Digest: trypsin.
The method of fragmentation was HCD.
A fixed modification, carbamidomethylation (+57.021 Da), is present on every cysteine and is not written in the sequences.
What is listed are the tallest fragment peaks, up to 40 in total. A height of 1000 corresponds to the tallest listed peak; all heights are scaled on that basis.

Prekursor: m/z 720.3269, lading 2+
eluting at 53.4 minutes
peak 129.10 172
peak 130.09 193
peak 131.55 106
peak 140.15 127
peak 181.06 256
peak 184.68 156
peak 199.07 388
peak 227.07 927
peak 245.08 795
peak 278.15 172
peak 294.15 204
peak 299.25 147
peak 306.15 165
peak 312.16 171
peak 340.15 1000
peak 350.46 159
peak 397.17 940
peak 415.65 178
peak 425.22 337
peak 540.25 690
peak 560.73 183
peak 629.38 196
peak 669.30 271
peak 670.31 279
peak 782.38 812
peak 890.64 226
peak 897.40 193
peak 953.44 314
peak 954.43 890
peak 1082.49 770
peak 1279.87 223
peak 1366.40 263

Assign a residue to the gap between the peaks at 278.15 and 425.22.
Taking the difference yields 147.07, in agreement with phenylalanine (F), residue mass 147.07.

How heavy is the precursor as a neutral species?
1438.639 Da. Working: subtract the proton mass 1.00728 from the m/z, then multiply by 2.

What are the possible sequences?
EDLGAGN(+0.98)LEDFMK, firm

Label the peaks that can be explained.
129.10 is y1-H2O, 130.09 is y1-NH3, 227.07 is b2-H2O, 245.08 is b2, 278.15 is y2, 340.15 is b3-H2O, 397.17 is b4-H2O, 425.22 is y3, 540.25 is y4, 669.30 is y5, 782.38 is y6, 897.40 is y7, 954.43 is y8, 1082.49 is y10